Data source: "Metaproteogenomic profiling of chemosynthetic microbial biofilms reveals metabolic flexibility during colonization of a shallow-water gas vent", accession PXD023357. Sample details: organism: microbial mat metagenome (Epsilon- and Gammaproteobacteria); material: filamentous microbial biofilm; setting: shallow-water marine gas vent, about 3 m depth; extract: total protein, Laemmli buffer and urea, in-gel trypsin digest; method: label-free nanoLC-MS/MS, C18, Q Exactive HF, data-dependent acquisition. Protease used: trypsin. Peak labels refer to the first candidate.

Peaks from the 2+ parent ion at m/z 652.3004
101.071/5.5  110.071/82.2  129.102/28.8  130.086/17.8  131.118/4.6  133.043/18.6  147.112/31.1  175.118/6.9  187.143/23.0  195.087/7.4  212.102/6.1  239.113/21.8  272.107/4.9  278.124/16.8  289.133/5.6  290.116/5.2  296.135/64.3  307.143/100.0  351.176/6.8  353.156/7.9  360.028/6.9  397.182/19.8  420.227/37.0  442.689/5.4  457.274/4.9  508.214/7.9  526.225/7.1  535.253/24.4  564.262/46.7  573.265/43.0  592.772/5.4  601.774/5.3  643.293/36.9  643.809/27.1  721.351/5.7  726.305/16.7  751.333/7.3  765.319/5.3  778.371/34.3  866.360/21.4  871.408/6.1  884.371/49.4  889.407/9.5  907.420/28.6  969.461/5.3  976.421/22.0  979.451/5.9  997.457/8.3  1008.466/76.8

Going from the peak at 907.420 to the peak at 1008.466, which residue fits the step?
It works out to 101.046, which fits threonine (T) (residue mass 101.048).

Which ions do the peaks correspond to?
110.071 [imm(H)], 129.102 [y1-H2O], 130.086 [y1-NH3], 133.043 [imm(C(cam))], 147.112 [y1], 195.087 [int GH], 239.113 [int HT], 278.124 [b3-H2O], 289.133 [y2-H2O], 290.116 [y2-NH3], 296.135 [b3], 307.143 [y2], 397.182 [b4], 420.227 [y3], 442.689 [b9(2+)], 508.214 [b5-H2O], 526.225 [b5], 535.253 [y4], 564.262 [y10-H2O(2+)], 573.265 [y10(2+)], 592.772 [y11-H2O(2+)], 601.774 [y11(2+)], 643.293 [parent-H2O(2+)], 721.351 [y6], 751.333 [b8-H2O], 778.371 [y7], 866.360 [b9-H2O], 884.371 [b9], 889.407 [y8-H2O], 907.420 [y8], 969.461 [a10], 979.451 [b10-H2O], 997.457 [b10], 1008.466 [y9]

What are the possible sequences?
  TGHTEGSVDIC(+57.02)K - 0.98

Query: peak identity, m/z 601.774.
The signal at m/z 601.774 corresponds to y11(2+), namely the last 11 residues (GHTEGSVDICK), charge 2+.

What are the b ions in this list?
b3, b4, b5, b9 and b10.

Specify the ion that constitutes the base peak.
The ion observed at m/z 307.143 is y2. It represents the last 2 residues (CK), charge 1+.